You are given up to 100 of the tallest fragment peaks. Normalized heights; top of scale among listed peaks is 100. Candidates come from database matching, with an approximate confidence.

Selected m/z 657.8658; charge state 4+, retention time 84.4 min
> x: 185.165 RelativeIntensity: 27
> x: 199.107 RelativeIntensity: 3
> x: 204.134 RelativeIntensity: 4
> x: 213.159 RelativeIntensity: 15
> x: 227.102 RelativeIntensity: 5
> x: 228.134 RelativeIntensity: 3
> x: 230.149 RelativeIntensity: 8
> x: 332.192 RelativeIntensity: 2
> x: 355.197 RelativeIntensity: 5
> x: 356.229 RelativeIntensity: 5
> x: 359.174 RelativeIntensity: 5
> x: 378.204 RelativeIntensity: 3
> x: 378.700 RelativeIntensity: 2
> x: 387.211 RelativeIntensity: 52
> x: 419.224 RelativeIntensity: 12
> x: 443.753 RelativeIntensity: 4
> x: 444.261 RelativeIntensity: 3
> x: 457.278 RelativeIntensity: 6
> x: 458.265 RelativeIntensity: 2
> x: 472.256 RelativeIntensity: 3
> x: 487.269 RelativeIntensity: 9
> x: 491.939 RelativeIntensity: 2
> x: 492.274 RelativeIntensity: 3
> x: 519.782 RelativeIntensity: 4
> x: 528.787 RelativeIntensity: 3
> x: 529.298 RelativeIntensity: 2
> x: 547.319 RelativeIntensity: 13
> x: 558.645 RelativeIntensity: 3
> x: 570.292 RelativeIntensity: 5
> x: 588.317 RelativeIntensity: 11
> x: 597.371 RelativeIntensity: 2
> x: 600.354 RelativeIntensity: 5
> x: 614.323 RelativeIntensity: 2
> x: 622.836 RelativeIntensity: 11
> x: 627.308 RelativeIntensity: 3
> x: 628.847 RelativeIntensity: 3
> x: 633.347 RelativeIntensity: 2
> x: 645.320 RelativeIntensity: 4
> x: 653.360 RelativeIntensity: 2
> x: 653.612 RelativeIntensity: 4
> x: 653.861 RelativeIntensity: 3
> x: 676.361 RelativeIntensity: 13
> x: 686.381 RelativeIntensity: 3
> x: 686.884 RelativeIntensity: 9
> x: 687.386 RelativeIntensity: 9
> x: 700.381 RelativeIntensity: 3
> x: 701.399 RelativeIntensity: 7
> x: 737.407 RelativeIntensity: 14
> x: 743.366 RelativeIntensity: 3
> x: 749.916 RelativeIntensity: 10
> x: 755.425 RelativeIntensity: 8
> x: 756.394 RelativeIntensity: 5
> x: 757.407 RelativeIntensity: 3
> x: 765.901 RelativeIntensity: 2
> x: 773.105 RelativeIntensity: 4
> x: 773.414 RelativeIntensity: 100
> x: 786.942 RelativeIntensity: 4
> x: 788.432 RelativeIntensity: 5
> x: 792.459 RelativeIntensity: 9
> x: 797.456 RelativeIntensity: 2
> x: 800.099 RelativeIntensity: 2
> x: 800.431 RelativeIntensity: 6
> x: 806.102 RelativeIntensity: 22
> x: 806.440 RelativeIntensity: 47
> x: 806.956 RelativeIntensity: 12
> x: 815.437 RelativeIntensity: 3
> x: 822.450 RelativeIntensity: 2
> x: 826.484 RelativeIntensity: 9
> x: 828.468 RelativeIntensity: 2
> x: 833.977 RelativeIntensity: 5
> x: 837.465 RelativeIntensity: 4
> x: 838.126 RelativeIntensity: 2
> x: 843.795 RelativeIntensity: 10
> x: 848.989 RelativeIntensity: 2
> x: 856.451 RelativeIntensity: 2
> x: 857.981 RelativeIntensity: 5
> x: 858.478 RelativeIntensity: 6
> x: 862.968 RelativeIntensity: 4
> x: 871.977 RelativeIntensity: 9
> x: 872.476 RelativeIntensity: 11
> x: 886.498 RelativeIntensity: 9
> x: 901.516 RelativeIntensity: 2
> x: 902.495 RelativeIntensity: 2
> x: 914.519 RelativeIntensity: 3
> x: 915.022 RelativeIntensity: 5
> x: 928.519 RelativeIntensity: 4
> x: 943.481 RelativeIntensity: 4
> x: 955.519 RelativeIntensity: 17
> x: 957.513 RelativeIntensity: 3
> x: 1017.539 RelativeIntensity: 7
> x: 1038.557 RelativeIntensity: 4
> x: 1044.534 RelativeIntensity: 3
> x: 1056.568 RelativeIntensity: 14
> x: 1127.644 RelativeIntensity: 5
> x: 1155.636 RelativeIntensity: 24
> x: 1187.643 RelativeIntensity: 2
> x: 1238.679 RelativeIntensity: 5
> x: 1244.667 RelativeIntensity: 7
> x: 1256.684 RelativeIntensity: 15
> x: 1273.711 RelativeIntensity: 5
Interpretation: VLVERSAAETVTKGGIMLPEKSQGK 99%
Chemical formula: C113H198N32O37S
Monoisotopic mass: 2627.4316 Da
Peak assignments:
  185.165 a2+
  199.107 int PE-CO
  204.134 y2+
  213.159 b2+
  227.102 int PE
  228.134 int GGI
  230.149 int TK
  332.192 y3+
  355.197 int PEK
  356.229 int KGGI
  359.174 int GGIM
  378.204 y7-H2O++
  378.700 y7-NH3++
  387.211 y7++
  419.224 y4+
  443.753 y8++
  491.939 y14+++
  492.274 y14+++ iso1
  519.782 b10-H2O++
  528.787 b10++
  547.319 y5+
  558.645 y16+++
  570.292 int PEKSQ
  597.371 b5+
  614.323 y12-NH3++
  622.836 y12++
  627.308 int PEKSQG
  628.847 b12++
  653.360 p-H2O++++
  653.612 p-NH3++++
  653.861 p-NH3++++ iso1
  676.361 y6+
  686.884 y13++
  687.386 y13++ iso1
  737.407 y14++
  749.916 b15++
  756.394 y7-NH3+
  773.414 y7+
  786.942 y15++
  797.456 b16-H2O++
  806.102 y23+++
  806.440 y23+++ iso1
  826.484 b8+
  828.468 y16-H2O++
  837.465 y16++
  843.795 y24+++
  862.968 b17-H2O++
  871.977 b17++
  872.476 b17++ iso1
  886.498 y8+
  928.519 b18++
  955.519 b9+
  1017.539 y9+
  1038.557 b10-H2O+
  1056.568 b10+
  1127.644 a11+
  1155.636 b11+
  1187.643 y11+
  1238.679 b12-H2O+
  1244.667 y12+
  1256.684 b12+

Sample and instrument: The study's record names Homo sapiens and Mus musculus. The protein sample was treated with trypsin for digestion. Mass spectrometer: Q Exactive.